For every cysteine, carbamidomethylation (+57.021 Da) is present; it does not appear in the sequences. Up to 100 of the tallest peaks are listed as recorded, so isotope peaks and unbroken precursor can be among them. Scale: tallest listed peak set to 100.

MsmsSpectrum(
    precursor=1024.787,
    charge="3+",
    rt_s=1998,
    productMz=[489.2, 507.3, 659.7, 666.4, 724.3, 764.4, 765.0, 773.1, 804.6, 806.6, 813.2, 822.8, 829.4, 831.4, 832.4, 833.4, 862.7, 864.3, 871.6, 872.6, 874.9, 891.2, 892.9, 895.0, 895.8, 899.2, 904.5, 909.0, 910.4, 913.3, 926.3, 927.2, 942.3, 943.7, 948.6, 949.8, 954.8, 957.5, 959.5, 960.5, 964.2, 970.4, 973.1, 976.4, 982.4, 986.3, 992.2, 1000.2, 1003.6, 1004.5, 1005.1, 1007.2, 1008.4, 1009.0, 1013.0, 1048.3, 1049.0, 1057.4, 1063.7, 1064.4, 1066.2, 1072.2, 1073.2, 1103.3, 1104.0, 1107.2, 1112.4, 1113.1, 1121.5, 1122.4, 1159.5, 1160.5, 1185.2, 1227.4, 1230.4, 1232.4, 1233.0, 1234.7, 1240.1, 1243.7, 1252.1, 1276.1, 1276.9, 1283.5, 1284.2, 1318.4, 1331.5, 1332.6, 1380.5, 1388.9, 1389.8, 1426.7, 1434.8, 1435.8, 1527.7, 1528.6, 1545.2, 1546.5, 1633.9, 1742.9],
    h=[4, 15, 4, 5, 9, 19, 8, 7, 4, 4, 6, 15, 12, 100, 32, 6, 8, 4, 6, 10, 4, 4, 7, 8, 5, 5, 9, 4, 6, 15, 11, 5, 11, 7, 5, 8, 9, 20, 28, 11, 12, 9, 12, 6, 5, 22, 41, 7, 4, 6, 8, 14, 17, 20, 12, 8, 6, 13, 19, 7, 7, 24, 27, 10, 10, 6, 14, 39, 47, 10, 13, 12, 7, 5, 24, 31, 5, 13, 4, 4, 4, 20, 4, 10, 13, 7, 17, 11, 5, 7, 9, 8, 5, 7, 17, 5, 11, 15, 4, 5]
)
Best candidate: AGS[Phospho]PESPHTEGTGQEPVTAEAQPNISSEGK - probable, 90%; alternatively AGSPES[Phospho]PHTEGTGQEPVTAEAQPNISSEGK - outside chance, 10%
Positional isomers that this scan does not fully resolve.
Calculated monoisotopic mass: 3071.3357 Da
Matched intensity: 53%
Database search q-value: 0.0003
Source protein: Rab11 family-interacting protein 1 (Rab11fip1, E9Q8L9)
Residues: 778-807
Organism: Mus musculus
Observed mass: 3071.339 Da
Residues the ladder does not order: A1-E5, P7-E10, G11-G13, P16-V17, E20-A21, P23-I25, S26-K30
Annotation (top candidate):
  507.3 y(5)
  831.4 y(8)
  959.5 y(9)
  1159.5 y(11)
  1230.4 y(12)
  1331.5 y(13)
  666.4 y(13)²⁺
  1527.7 y(15)
  829.4 y(16)²⁺
  892.9 y(17)²⁺
  1232.4 y(24)²⁺
  1276.1 y(25)²⁺
  1073.2 b(10)
  871.6 b(17)²⁺
  957.5 b(19)²⁺
  1057.4 b(21)²⁺
  1121.5 b(22)²⁺
  1283.5 b(25)²⁺
  489.2 y(5)-H2O
  942.3 y(9)-NH3
  926.3 b(9)-H2O
  659.7 b(14)-H3PO4²⁺
  724.3 b(15)-H3PO4²⁺
  973.1 b(20)-H3PO4²⁺
  1013.0 b(20)-H2O²⁺
  1008.4 b(21)-H3PO4²⁺
  1234.7 b(25)-H3PO4²⁺
  764.4 y(15)²⁺ or b(15)-H2O²⁺
  1112.4 b(11)-H2O or b(22)-H2O²⁺
  992.2 precursor-H3PO4³⁺
  832.4 y(8) 13C
  927.2 b(9)-H2O 13C
  960.5 y(9) 13C
  1332.6 y(13) 13C
  1528.6 y(15) 13C

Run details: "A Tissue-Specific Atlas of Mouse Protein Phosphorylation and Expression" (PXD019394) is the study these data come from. Material from Mus musculus was analysed. Sample details: run type: fraction series; material: testis; extract: phosphopeptides, SCX-IMAC enrichment; fraction: 6. The digest was prepared with trypsin. The measurements used LTQ Orbitrap as the mass spectrometer and CID for fragmentation. Fragments were measured at unit resolution, so match them within 0.5 m/z.